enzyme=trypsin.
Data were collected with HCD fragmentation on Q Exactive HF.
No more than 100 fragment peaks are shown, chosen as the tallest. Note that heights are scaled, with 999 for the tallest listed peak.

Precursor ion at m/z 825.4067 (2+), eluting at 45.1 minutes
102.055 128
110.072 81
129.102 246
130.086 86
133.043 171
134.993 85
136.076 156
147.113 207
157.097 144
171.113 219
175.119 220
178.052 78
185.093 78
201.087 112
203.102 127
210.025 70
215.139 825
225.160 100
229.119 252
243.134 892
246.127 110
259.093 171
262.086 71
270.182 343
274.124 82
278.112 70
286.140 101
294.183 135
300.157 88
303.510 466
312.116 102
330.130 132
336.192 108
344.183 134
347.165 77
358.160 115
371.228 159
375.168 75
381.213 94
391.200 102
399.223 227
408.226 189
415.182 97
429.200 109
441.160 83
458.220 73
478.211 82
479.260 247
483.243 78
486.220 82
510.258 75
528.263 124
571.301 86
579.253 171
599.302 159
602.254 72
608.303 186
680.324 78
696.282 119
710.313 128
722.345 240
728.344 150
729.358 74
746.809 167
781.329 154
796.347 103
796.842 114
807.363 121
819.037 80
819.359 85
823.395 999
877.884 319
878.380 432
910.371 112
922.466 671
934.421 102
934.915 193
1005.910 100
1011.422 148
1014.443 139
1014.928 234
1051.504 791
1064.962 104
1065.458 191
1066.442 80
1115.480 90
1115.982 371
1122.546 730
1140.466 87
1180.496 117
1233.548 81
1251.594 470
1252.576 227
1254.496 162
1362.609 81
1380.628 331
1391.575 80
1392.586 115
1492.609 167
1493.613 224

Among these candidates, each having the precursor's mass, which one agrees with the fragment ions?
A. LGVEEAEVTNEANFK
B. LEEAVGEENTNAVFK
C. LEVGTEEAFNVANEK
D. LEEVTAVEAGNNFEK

LGVEEAEVTNEANFK, choice A. Ion matches (b and y): 18 for A, 7 for B, 4 for C and 2 for D.

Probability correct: 99%
Fragment annotation: 147.11 y1 | 294.18 y2 | 408.23 y3 | 479.26 y4 | 608.30 y5 | 722.35 y6 | 823.40 y7 | 922.47 y8 | 1051.50 y9 | 1122.55 y10 | 1251.59 y11 | 1380.63 y12 | 171.11 b2 | 270.18 b3 | 399.22 b4 | 528.26 b5 | 599.30 b6 | 728.34 b7 | 129.10 y1-H2O | 130.09 y1-NH3 | 391.20 y3-NH3 | 1362.61 y12-H2O | 381.21 b4-H2O | 510.26 b5-H2O | 371.23 a4 | 286.14 internal-GVE | 300.16 internal-AEV | 312.12 internal-EEA-H2O | 330.13 internal-EEA | 358.16 internal-VEE | 415.18 internal-GVEE | 429.20 internal-VEEA | 102.06 imm(E)
Likely co-fragmented peptide: LETTC(+57.02)IYVTHDQTEAMTMGDR (3+), giving 175.12 y1 | 243.13 b2 | 344.18 b3 | 347.17 y3 | 478.21 y4 | 579.25 y5 | 781.33 y7 | 910.37 y8 | 1011.42 y9 | 1391.58 y12 | 1492.61 y13